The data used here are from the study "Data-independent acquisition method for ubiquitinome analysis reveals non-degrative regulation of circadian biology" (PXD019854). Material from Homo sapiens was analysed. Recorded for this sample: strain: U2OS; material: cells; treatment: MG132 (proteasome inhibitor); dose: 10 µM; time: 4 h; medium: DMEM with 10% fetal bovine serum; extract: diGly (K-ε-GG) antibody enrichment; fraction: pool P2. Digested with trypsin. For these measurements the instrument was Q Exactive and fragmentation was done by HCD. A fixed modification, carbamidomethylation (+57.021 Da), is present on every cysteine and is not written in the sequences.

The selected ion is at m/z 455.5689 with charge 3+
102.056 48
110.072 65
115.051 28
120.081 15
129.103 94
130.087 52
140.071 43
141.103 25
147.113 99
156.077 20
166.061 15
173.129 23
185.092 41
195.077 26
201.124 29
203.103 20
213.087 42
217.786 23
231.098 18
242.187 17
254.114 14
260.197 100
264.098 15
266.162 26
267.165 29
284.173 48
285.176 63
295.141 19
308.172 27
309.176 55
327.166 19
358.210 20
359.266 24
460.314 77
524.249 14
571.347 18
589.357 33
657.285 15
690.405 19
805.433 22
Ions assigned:
  147.113 y1 +K
  260.197 y2 +L
  359.266 y3 +V
  460.314 y4 +T
  589.357 y5 +E
  690.405 y6 +T
  805.433 y7 +D
  231.098 b2 +ET
  129.103 y1-H2O
  130.087 y1-NH3
  242.187 y2-H2O
  571.347 y5-H2O
  213.087 b2-H2O
  657.285 b5-H2O
  102.056 a1
  203.103 a2
  173.129 int. TV-CO
  201.124 int. TV
Matches: {"ETSK(+114.04)DTETVLK": "99%"}
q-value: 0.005
Observed mass: 1363.685 Da
Order not shown by the fragments: E1-T2, S3-K4